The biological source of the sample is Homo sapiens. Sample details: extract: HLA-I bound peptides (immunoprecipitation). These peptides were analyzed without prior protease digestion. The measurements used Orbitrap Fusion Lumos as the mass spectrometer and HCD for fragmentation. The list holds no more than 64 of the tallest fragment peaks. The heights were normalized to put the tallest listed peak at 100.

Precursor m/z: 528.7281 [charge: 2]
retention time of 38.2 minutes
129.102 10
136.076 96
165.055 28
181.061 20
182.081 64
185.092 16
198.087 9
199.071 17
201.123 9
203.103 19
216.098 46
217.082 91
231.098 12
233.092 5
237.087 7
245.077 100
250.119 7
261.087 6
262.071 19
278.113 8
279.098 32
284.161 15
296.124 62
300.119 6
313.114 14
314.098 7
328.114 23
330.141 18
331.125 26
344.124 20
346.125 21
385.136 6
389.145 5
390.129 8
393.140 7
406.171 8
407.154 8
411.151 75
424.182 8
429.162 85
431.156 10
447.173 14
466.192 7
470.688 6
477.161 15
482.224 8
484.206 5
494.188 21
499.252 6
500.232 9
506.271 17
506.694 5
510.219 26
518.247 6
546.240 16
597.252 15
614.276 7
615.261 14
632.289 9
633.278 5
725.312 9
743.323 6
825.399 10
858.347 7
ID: DETTVSQNY, 99%
Monoisotopic mass: 1055.4407 Da
Mass error: +0.9 ppm
Share of listed intensity explained: 63%
Protein match: Protein transport protein Sec16A (SEC16A, O15027)
Protein's organism: Homo sapiens
Neutral mass: 1055.442 Da
Annotated peaks:
129.102 10 (?)
136.076 96 (imm. Y)
165.055 28 (?)
181.061 20 (?)
182.081 64 (y1)
185.092 16 (internal-TT-H2O)
198.087 9 (internal-SQ-H2O)
199.071 17 (?)
201.123 9 (internal-TV)
203.103 19 (internal-TT)
216.098 46 (internal-SQ)
217.082 91 (a2)
231.098 12 (internal-ET)
233.092 5 (?)
237.087 7 (?)
245.077 100 (b2)
250.119 7 (?)
261.087 6 (?)
262.071 19 (?)
278.113 8 (y2-H2O)
279.098 32 (y2-NH3)
284.161 15 (?)
296.124 62 (y2)
300.119 6 (?)
313.114 14 (?)
314.098 7 (?)
328.114 23 (b3-H2O)
330.141 18 (internal-SQN)
331.125 26 (?)
344.124 20 (?)
346.125 21 (b3)
385.136 6 (?)
389.145 5 (?)
390.129 8 (?)
393.140 7 (?)
406.171 8 (y3-H2O)
407.154 8 (y3-NH3)
411.151 75 (?)
424.182 8 (y3)
429.162 85 (b4-H2O)
431.156 10 (?)
447.173 14 (b4)
466.192 7 (?)
470.688 6 (?)
477.161 15 (?)
482.224 8 (?)
484.206 5 (?)
494.188 21 (y4-NH3)
499.252 6 (?)
500.232 9 (?)
506.271 17 (?)
506.694 5 (?)
510.219 26 (?)
518.247 6 (a5)
546.240 16 (b5)
597.252 15 (?)
614.276 7 (?)
615.261 14 (b6-H2O)
632.289 9 (?)
633.278 5 (b6)
725.312 9 (?)
743.323 6 (b7-H2O)
825.399 10 (?)
858.347 7 (b8-NH3)